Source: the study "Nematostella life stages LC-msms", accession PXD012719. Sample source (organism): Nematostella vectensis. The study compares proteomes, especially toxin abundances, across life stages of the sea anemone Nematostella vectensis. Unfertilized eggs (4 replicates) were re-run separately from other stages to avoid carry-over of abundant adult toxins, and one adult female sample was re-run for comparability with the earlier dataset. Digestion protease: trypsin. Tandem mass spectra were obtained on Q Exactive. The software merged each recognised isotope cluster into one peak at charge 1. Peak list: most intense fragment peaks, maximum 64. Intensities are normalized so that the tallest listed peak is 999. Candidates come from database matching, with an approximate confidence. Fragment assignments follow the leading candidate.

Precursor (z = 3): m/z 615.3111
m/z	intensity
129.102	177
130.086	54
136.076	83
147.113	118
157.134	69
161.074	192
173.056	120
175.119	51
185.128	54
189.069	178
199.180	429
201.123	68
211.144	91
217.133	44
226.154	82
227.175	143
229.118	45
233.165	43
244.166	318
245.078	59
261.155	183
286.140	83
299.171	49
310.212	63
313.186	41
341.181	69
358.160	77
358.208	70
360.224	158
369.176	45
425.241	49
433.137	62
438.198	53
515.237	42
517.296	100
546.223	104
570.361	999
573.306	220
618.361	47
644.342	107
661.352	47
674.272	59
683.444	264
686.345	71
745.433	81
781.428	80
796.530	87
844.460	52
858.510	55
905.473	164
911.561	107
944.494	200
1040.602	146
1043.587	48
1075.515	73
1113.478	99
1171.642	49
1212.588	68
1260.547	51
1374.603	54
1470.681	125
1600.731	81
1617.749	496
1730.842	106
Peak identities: [(147.113, "y1"), (244.166, "y2"), (358.208, "y3"), (618.361, "y5"), (781.428, "y6"), (944.494, "y7"), (1212.588, "y9"), (1470.681, "y12"), (1617.749, "y13"), (1730.842, "y14"), (227.175, "b2"), (129.102, "y1-H2O"), (130.086, "y1-NH3"), (226.154, "y2-H2O"), (341.181, "y3-NH3"), (199.180, "a2"), (136.076, "imm. Y")]
First choice: ILFGSNHMYYLFNPK
Probability: 99%
Mods: none | Chemical formula: C89H126N20O21S | Explained intensity: 35% | Backbone bonds with an ion: 10 of 14 | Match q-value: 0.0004 | Organism: Nematostella vectensis | Measured neutral mass: 1842.911 Da | Order not shown by the fragments: G4-N6, H7-M8, L11-F12